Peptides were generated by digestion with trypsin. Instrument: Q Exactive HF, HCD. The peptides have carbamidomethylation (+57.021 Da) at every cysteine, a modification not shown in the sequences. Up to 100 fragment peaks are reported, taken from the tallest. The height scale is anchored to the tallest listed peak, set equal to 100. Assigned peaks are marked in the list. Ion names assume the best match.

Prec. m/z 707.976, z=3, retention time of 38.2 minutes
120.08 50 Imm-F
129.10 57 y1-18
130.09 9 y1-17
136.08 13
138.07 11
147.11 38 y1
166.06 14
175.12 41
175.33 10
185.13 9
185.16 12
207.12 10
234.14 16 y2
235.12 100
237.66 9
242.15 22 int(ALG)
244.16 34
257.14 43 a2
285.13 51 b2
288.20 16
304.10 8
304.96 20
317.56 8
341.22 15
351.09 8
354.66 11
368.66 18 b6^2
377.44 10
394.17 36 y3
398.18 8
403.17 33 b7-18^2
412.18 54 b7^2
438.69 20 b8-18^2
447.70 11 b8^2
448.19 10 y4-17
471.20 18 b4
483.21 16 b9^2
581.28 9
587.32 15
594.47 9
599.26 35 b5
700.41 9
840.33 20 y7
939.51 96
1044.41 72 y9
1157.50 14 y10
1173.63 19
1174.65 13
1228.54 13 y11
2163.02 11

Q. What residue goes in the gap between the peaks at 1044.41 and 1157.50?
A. The residue mass of leucine or isoleucine (L/I) is 113.08, which matches the gap of 113.09.

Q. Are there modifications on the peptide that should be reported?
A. The answer is no.

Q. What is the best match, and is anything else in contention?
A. HFADQHSAALGFTCNACSK (very strong, 99%)